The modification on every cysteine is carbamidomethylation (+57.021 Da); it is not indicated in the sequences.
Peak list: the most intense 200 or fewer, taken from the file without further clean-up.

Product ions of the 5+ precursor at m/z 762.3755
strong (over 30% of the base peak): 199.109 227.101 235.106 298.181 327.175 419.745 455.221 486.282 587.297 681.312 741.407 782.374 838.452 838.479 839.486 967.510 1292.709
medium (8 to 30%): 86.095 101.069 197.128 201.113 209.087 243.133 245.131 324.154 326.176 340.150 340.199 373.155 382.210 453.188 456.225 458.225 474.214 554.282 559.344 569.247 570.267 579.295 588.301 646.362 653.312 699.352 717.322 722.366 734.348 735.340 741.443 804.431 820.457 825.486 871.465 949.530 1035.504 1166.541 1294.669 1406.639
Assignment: DFQTLENWMLQTLNEEPVTPEPEVEPPSAPELK
Confidence: 0.60
Neutral mass: 3806.841 Da
Peaks accounted for: immonium L/I (86.095), a2 (235.106), internal-EPV (326.176), b3-H2O (373.155), y8²⁺ (419.745), internal-TLEN (458.225), b5-H2O (587.297), b5-H2O M+1 (588.301), internal-PEPEVE (681.312), b6-NH3 (717.322), b6 (734.348), y7 (741.407), y8-H2O (820.457), y8 (838.479), y9 (967.510), b11 (1406.639)

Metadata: This sample is of Homo sapiens origin. The enzyme used for digestion was trypsin. Instrument | TripleTOF 5600.